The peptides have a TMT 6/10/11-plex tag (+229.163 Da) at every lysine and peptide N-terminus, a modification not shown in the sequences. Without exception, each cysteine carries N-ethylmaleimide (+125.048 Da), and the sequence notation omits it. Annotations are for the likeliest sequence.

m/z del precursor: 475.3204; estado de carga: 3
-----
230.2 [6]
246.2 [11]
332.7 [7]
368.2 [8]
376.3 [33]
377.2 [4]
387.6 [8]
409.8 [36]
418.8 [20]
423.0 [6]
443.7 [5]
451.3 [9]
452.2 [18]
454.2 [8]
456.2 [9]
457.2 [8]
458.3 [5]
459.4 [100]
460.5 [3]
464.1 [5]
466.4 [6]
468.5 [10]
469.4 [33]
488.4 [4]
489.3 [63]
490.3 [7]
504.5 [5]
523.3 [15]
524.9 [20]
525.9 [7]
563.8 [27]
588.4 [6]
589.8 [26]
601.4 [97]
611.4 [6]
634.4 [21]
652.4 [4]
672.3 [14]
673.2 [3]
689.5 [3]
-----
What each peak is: b4++ 332.7 | b5++ 368.2 | y1 376.3 | y1 M+1 377.2 | b6-H2O++ 409.8 | b6++ 418.8 | a2 452.2 | b7-H2O++ 459.4 | b7++ 468.5 | precursor-H2O+++ 469.4 | y2 489.3 | y2 M+1 490.3 | b8++ 524.9 | y3 588.4 | y4 689.5
Match: LHIAATVIK, near certain
Mods: only the fixed ones
Molecular formula: C61[13C]8H120N14[15N]2O15
Calculated monoisotopic mass: 1422.9328 Da
Bond coverage: 5 of 8
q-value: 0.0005
Protein match: Unconventional myosin-XIX (Myo19, Q5SV80)
Residues: 806-814
Organism: Mus musculus
Residues the ladder does not order: L1-A4

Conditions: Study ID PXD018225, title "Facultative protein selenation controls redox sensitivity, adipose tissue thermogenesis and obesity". The biological source of the sample is Mus musculus. The protein sample was treated with trypsin for digestion. Instrument = LTQ Orbitrap Velos; fragmentation = CID. Expect fragment mass errors of up to 0.5 m/z.